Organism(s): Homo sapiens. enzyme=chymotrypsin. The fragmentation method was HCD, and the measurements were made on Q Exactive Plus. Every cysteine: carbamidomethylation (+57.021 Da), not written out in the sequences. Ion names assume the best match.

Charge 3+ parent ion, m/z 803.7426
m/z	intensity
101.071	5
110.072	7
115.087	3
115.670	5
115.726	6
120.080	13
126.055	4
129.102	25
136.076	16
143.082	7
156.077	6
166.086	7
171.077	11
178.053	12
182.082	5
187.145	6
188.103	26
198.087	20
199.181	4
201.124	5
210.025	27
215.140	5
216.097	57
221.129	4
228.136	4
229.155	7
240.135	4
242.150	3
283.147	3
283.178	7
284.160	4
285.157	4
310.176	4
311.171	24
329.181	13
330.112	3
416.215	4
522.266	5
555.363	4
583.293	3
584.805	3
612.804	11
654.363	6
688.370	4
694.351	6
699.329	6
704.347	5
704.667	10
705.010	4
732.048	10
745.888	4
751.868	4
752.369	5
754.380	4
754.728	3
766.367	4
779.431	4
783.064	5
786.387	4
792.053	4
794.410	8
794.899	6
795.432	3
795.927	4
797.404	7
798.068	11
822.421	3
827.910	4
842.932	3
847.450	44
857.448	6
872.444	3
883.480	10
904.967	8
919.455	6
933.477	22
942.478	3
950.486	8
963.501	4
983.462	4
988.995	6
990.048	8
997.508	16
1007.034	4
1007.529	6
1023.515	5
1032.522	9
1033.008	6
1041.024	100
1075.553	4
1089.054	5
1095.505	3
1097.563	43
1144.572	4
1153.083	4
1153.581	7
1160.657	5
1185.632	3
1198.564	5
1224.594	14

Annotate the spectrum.
y(1) (182.082), y(2) (310.176), y(7) (883.480), y(10) (1224.594), y(10)²⁺ (612.804), y(14)²⁺ (847.450), y(15)²⁺ (904.967), y(16)²⁺ (933.477), y(17)²⁺ (997.508), y(18)²⁺ (1041.024), y(18)³⁺ (694.351), y(19)²⁺ (1097.563), y(19)³⁺ (732.048), b(2) (216.097), b(3) (329.181), b(4) (416.215), b(11) (1185.632), y(17)-NH3²⁺ (988.995), y(19)-NH3²⁺ (1089.054), b(2)-H2O (198.087), b(3)-H2O (311.171), b(11)-NH3²⁺ (584.805), a(2) (188.103), parent-NH3³⁺ (798.068), int(TI-CO) (187.145), int(IS) (201.124), int(TI) (215.140), Q immonium (101.071), F immonium (120.080), Y immonium (136.076)

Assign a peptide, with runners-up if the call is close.
NTISQGDVRLTPEDFARAQKY (99%)